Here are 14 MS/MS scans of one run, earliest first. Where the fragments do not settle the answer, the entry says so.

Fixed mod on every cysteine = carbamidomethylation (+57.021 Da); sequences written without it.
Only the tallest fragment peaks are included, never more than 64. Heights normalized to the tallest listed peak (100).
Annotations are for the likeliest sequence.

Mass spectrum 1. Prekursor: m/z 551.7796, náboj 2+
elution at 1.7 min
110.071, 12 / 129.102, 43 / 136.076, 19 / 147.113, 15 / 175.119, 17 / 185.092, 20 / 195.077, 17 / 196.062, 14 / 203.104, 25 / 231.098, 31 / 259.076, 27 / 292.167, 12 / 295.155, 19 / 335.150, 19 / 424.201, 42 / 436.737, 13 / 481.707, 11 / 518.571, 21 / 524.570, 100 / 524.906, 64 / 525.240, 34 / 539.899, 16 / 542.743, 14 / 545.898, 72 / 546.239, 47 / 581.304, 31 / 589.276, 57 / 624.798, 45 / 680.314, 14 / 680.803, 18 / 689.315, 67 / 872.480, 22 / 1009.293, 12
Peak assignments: no ion series assigned
Potential peptides: unknown

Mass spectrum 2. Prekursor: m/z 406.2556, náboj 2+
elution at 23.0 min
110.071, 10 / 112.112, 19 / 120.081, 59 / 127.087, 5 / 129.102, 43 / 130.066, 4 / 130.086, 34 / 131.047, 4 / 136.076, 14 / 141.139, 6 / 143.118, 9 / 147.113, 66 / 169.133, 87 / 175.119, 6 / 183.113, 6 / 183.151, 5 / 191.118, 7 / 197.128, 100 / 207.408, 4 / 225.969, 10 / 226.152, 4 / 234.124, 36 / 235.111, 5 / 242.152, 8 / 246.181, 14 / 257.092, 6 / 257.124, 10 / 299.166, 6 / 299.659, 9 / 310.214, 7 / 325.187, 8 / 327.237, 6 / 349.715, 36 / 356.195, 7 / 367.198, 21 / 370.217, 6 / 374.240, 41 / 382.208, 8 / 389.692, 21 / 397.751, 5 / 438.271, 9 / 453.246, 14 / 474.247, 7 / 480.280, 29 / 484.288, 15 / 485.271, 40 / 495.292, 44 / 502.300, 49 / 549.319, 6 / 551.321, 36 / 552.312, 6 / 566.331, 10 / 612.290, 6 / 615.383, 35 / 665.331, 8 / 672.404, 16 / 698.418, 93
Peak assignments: no ion series assigned
Potential peptides: unknown

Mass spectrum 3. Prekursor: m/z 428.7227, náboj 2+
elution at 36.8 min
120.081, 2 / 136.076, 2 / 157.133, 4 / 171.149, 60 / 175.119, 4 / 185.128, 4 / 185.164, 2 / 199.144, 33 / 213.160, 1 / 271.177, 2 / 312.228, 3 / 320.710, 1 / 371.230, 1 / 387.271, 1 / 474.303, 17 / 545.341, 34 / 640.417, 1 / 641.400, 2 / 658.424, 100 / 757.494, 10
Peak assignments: no ion series assigned
Potential peptides: unassigned
Some peaks fit a peptide that may have been co-isolated: VVLASVLR, 2+, precursor 428.78. Ions: 175.119 (y1+); 199.144 (b2+); 312.228 (b3+); 387.271 (y3+); 474.303 (y4+); 545.341 (y5+); 658.424 (y6+); 757.494 (y7+)

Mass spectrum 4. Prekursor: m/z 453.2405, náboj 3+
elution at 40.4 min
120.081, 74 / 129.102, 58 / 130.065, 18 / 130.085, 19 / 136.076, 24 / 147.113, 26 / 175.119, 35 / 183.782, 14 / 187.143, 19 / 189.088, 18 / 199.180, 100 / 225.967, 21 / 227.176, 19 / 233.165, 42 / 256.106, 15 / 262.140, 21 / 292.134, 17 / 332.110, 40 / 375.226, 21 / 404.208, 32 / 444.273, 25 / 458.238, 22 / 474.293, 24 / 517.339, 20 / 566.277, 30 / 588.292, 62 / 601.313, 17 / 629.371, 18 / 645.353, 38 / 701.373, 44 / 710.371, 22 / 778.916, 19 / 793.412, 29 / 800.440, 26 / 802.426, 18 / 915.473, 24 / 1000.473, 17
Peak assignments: 175.119 (y1+ +R); 588.292 (y4+ +FEH); 701.373 (y5+ +L); 800.440 (y6+ +V); 915.473 (y7+ +D); 458.238 (y7++); 566.277 (y9++ +SE); 227.176 (b2+ +LL); 199.180 (a2+); 332.110 (int. SED); 120.081 (imm F)
Potential peptides:
* LLSEDVLFEHR [0.95]
Formula: C61H96N16O19
Calculated mass: 1356.7038 Da
Share of listed intensity explained: 44%

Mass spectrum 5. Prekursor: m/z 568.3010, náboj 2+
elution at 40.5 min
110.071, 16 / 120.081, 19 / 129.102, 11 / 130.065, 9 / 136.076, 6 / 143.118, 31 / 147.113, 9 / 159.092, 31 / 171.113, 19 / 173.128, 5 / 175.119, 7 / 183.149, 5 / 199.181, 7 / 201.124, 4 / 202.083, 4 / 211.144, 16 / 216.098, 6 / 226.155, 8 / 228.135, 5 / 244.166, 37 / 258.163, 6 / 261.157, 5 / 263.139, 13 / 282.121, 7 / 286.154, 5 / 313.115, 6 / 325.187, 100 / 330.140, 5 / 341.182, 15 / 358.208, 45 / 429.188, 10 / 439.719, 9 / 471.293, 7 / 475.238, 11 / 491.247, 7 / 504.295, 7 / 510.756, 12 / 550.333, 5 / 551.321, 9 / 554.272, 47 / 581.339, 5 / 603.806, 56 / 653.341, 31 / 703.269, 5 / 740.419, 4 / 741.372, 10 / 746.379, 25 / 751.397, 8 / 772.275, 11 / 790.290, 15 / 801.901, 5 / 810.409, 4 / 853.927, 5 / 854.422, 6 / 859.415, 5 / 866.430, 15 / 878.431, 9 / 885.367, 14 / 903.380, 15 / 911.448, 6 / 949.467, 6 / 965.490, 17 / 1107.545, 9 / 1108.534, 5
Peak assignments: 147.113 (y1+ +K); 261.157 (y2+ +N); 491.247 (y4+ +TE); 751.397 (y6+ +FL); 866.430 (y7+ +D); 965.490 (y8+ +V); 171.113 (b2+ +AV); 129.102 (y1-H2O+); 143.118 (a2+); 120.081 (imm F)
Potential peptides:
* AVVDFLTENK [0.90]
Formula: C51H82N12O17
Calculated mass: 1134.5921 Da
Share of listed intensity explained: 16%

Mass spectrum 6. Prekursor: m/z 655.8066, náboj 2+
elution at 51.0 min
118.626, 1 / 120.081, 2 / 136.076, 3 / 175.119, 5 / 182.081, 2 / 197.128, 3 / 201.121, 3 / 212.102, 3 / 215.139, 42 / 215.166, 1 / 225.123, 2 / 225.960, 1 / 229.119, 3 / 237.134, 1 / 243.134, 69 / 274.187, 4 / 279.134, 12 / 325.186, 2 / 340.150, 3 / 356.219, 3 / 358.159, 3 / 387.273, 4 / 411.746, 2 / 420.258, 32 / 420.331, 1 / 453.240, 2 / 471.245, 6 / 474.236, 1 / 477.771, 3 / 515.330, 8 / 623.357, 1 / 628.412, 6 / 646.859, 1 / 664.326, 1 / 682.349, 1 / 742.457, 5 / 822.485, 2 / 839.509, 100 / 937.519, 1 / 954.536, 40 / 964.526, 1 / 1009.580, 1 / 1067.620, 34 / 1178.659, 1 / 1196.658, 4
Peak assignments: no ion series assigned
Potential peptides: not identified

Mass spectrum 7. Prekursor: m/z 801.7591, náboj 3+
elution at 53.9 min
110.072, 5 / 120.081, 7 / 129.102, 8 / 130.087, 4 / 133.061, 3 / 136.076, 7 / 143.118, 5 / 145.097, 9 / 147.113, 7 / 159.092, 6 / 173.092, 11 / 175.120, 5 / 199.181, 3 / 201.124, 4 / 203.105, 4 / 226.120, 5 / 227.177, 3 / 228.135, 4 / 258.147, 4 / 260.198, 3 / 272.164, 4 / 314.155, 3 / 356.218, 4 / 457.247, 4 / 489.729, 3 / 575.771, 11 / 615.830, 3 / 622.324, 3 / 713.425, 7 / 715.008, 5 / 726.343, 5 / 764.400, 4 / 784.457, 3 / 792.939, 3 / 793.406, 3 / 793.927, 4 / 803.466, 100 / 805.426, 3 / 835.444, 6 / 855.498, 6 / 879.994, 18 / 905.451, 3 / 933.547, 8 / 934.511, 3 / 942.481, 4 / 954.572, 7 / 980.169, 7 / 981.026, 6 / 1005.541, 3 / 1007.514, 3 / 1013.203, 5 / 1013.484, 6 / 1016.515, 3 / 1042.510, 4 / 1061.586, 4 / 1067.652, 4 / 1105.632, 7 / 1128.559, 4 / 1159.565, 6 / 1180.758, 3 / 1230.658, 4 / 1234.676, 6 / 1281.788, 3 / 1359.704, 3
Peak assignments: 147.113 (y1+ +K); 764.400 (y7+); 835.444 (y8+ +A); 934.511 (y9+ +V); 1005.541 (y10+ +A); 1230.658 (y12+ +PQ); 615.830 (y12++); 227.177 (b2+ +LL); 356.218 (b3+ +E); 129.102 (y1-H2O+); 130.087 (y1-NH3+); 199.181 (a2+); 136.076 (imm Y)
Potential peptides:
* LLEVVYGPQSSPQAVATAM(+15.99)QLGK [0.90]
Formula: C106H175N27O34S
Calculated mass: 2402.2515 Da
Share of listed intensity explained: 14%

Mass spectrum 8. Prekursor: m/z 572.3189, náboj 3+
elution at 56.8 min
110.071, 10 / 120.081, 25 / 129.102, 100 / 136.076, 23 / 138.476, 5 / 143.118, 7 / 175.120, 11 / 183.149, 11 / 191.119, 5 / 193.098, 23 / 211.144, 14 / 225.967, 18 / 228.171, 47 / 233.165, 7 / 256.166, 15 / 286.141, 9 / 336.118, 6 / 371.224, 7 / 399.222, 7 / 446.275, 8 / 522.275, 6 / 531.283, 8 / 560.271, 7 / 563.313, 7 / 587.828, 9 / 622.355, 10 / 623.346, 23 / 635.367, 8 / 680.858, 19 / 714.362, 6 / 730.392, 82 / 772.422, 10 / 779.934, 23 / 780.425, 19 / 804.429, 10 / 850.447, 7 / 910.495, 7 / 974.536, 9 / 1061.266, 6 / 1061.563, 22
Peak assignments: no ion series assigned
Potential peptides: no confident match

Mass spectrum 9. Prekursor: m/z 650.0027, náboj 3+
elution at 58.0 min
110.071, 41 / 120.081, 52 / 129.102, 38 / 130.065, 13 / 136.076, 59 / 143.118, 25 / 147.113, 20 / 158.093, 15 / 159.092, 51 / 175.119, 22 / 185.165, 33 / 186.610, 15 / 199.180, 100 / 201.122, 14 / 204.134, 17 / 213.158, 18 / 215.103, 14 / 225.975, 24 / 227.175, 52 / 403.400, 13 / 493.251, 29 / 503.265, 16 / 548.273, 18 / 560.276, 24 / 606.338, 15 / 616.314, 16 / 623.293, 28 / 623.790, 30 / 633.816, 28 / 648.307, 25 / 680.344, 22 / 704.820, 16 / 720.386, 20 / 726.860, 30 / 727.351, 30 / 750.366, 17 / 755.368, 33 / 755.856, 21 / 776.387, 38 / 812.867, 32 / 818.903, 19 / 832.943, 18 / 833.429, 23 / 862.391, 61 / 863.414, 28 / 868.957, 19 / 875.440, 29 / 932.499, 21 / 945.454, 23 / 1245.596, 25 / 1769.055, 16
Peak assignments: no ion series assigned
Potential peptides: unidentified

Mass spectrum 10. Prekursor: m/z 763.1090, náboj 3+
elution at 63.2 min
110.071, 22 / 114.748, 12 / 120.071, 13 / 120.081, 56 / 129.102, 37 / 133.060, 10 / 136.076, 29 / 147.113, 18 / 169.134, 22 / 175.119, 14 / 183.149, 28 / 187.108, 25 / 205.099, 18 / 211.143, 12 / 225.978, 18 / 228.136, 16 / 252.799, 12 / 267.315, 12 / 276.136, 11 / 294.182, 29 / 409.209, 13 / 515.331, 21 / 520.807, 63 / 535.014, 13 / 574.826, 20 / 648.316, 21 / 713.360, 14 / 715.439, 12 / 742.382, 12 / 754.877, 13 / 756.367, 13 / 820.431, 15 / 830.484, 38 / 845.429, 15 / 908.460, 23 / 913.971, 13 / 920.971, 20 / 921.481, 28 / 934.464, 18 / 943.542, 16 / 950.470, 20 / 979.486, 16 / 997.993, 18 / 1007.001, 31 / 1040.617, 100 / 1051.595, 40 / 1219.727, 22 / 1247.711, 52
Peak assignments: 175.119 (y1+ +R); 515.331 (y5+); 715.439 (y7+ +TV); 830.484 (y8+ +D); 943.542 (y9+ +L); 1040.617 (y10+ +P); 520.807 (y10++); 228.136 (b3+ +LGG); 1051.595 (b11+); 574.826 (b12++ +P); 1247.711 (b13+ +V); 1219.727 (y12-NH3+); 294.182 (int. PVP)
Potential peptides:
* LGGAGTVRPLEPVPLDTVVLGAR [0.90]
Formula: C102H175N29O30
Calculated mass: 2286.3060 Da
Share of listed intensity explained: 40%

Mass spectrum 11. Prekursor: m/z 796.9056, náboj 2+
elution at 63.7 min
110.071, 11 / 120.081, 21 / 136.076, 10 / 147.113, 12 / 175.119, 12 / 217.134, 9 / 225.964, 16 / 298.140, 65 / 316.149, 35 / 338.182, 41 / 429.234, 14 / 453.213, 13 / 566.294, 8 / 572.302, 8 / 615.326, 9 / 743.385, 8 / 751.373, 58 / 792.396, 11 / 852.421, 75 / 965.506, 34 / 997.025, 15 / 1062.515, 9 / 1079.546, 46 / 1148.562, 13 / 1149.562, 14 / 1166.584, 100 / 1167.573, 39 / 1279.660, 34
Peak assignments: no ion series assigned
Potential peptides: no reliable match

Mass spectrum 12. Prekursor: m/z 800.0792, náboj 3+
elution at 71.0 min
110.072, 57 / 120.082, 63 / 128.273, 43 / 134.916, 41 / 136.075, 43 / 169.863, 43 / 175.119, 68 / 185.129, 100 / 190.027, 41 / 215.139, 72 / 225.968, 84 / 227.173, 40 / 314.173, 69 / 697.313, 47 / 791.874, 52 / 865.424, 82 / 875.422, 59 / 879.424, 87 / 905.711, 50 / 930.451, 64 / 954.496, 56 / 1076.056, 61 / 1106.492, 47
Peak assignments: no ion series assigned
Potential peptides: unknown

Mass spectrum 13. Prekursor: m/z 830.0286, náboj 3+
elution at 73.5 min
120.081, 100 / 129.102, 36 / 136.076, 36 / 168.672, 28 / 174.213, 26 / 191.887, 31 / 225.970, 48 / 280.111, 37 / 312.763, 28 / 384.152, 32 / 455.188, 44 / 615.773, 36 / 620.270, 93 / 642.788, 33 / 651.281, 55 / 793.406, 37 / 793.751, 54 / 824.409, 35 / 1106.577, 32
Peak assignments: no ion series assigned
Potential peptides: none found

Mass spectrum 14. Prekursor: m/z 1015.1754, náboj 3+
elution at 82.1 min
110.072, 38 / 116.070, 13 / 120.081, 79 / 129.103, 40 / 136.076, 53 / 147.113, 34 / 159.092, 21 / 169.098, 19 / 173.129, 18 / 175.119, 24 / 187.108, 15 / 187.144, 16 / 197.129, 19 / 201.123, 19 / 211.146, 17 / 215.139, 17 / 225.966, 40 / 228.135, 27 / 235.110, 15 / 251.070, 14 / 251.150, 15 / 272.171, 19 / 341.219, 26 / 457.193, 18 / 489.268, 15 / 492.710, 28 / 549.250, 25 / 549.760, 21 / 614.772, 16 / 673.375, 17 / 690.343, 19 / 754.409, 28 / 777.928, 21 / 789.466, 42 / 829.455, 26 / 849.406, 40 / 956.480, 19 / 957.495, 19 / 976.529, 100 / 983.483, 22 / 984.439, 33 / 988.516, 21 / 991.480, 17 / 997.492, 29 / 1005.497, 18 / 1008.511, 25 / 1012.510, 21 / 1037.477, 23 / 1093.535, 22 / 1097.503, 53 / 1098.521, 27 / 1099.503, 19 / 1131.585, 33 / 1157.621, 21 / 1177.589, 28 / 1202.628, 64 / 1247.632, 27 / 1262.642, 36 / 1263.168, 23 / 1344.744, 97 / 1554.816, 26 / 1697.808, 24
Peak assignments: no ion series assigned
Potential peptides: no peptide assigned

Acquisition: The sample originates from Scophthalmus maximus. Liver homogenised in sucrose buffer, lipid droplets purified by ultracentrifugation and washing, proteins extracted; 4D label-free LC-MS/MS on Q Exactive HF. Experimental condition: material: liver lipid droplets; time: 48 hours post-injection; treatment: PBS injection (control). Digestion was done with trypsin. Recorded with HCD fragmentation (instrument: Q Exactive HF).